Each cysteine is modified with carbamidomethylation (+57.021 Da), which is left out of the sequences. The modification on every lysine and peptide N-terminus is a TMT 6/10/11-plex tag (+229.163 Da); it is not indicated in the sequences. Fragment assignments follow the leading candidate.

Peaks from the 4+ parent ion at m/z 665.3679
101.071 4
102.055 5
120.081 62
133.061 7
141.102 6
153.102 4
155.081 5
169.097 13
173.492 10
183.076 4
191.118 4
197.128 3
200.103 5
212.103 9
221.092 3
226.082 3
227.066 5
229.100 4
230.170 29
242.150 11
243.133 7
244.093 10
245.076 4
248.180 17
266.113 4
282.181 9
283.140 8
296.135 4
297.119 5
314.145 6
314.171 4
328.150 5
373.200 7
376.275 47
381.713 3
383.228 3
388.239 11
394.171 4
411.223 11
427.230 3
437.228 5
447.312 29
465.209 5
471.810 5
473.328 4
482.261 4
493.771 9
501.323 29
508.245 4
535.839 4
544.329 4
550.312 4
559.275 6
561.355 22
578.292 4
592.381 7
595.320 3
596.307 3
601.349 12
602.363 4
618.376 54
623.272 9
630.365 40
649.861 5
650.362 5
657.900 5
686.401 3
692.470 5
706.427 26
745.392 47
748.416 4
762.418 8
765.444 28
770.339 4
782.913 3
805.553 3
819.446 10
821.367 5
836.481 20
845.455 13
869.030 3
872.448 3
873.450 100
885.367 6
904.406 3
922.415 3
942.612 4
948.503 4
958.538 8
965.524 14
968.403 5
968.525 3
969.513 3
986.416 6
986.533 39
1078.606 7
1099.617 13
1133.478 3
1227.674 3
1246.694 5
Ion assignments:
imm. Q: 101.071
imm. E: 102.055
imm. F: 120.081
int PA-28: 141.102
int PA: 169.097
int QA: 200.103
int NP: 212.103
int ED-18: 227.066
intact tag: 230.170
int QI: 242.150
int LE: 243.133
int DQ: 244.093
int ED: 245.076
int PAL: 282.181
int ANP: 283.140
int QAN: 314.145
int ALE: 314.171
y1: 376.275
y5(2+): 383.228
b2: 388.239
int PALE: 411.223
int IQAN: 427.230
y2: 447.312
a3: 473.328
int PALEA: 482.261
b3: 501.323
y3-17: 544.329
y3: 561.355
y4-17: 601.349
y4: 618.376
b4: 630.365
b5: 745.392
y5-17: 748.416
y5: 765.444
y6: 836.481
a6: 845.455
b6: 873.450
y7-17: 948.503
a7: 958.538
y7: 965.524
b7-18: 968.525
b7-17: 969.513
b7: 986.533
y8: 1078.606
b8: 1099.617
b9: 1227.674
y10: 1246.694
Top hit: GTLEDQIIQANPALEAFGNAK
Certainty: 0.99
Modifications: only the fixed ones; Elemental formula: C112[13C]8H194N28[15N]2O37; Bond coverage: 17 of 20; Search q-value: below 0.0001; Measured neutral mass: 2657.442 Da; Order not fixed by the main ion series: G1-T2, A10-N11, P12-A13

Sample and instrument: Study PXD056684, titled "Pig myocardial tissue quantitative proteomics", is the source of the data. Origin (species): Sus scrofa domesticus. Recorded for this sample: strain: Large White; material: myocardial tissue. The proteins underwent trypsin digestion. Fragmentation by HCD; spectra measured on Orbitrap Fusion.